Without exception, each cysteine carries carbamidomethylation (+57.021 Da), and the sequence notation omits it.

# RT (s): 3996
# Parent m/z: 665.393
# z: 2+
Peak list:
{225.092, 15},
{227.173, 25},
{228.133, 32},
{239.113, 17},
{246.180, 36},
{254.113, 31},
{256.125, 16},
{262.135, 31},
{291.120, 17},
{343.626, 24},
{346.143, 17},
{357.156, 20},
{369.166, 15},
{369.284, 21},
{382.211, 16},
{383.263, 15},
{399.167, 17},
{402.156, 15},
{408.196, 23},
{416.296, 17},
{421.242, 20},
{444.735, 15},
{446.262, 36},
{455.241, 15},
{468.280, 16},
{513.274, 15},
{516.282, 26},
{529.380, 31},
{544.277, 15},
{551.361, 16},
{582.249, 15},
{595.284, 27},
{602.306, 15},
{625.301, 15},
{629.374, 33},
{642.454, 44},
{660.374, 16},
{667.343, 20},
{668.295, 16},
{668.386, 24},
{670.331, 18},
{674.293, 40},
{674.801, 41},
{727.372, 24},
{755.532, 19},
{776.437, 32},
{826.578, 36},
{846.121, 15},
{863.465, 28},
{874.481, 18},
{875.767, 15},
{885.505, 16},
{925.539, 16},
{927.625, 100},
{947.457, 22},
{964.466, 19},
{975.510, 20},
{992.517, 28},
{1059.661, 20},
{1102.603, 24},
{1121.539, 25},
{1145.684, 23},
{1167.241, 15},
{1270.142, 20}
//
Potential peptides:
1) SPSMTAILLGLVK (0.99)
Mods: none | Molecular formula: C60H108N14O17S | Theoretical neutral mass: 1328.7738 Da | Explained intensity: 24% | Bonds covered: 7 of 12
Ions assigned: 246.18 [y2] | 529.38 [y5] | 642.45 [y6] | 755.53 [y7] | 826.58 [y8] | 927.63 [y9] | 1145.68 [y11] | 254.11 [b3-18] | 670.33 [b7-18] | 383.26 [int LGLV]

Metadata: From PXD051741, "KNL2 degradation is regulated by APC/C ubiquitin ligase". The sample comes from Arabidopsis thaliana. The sample: extract: IgG bead affinity purification, in-gel tryptic digest. The sample was digested using trypsin. Instrument for these spectra: maXis.